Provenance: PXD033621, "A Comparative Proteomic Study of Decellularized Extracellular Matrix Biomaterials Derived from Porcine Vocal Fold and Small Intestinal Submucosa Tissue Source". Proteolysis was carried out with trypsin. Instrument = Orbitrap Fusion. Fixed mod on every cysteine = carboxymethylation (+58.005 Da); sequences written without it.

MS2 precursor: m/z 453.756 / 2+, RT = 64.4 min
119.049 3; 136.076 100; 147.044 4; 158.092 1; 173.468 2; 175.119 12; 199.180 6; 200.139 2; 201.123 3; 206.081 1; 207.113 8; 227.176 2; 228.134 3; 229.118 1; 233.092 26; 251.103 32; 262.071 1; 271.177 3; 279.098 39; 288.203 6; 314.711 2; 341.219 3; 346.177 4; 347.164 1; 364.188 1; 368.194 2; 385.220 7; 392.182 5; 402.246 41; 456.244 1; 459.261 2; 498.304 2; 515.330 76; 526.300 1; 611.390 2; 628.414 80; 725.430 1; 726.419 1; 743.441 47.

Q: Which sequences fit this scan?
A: YDIINLR (0.99)

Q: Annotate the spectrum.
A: 136.076 Y immonium, 158.092 y1-NH3, 175.119 y1, 199.180 int(II-CO), 200.139 int(IN-CO), 201.123 int(DI-CO), 227.176 int(II), 228.134 int(IN), 229.118 int(DI), 251.103 a2, 271.177 y2-NH3, 279.098 b2, 288.203 y2, 314.711 y5++, 341.219 int(IIN), 364.188 a3, 385.220 y3-NH3, 392.182 b3, 402.246 y3, 456.244 int(DIIN), 498.304 y4-NH3, 515.330 y4, 611.390 y5-NH3, 628.414 y5, 725.430 y6-H2O, 726.419 y6-NH3, 743.441 y6

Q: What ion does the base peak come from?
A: At m/z 136.076 the ion is Y immonium, which denotes the immonium ion of tyrosine.

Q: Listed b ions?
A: b2 and b3.